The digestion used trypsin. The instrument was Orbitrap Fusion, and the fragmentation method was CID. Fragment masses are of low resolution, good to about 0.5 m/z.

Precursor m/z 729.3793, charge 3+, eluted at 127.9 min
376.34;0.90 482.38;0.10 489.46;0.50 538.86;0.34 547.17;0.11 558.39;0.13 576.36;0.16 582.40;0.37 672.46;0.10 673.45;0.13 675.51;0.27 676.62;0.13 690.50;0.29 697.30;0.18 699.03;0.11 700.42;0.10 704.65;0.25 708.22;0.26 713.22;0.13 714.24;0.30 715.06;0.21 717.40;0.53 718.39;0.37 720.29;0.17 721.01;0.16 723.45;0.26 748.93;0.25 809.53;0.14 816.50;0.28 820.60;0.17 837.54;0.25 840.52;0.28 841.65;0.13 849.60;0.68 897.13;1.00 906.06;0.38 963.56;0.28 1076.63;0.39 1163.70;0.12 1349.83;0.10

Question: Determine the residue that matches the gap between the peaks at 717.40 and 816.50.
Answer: The gap equals 99.10 and corresponds to valine (V), which has a residue mass of 99.07.

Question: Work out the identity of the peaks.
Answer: 376.34: y1, 489.46: y2, 576.36: y3, 690.50: y4, 837.54: y5, 717.40: b5, 816.50: b6, 963.56: b7, 482.38: b7++, 1076.63: b8, 538.86: b8++, 1163.70: b9, 582.40: b9++, 1349.83: b11, 675.51: b11++, 748.93: b12++, 849.60: b14++, 906.06: b15++, 558.39: y3-H2O, 672.46: y4-H2O, 673.45: y4-NH3, 820.60: y5-NH3, 840.52: b14-H2O++, 897.13: b15-H2O++, 723.45: p-H2O+++

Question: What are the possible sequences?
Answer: [TMT6plex]-DGGEEVFLSGEFNSLK[TMT6plex]
Est. probability: 99%

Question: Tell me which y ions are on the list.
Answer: y1, y2, y3, y4 and y5.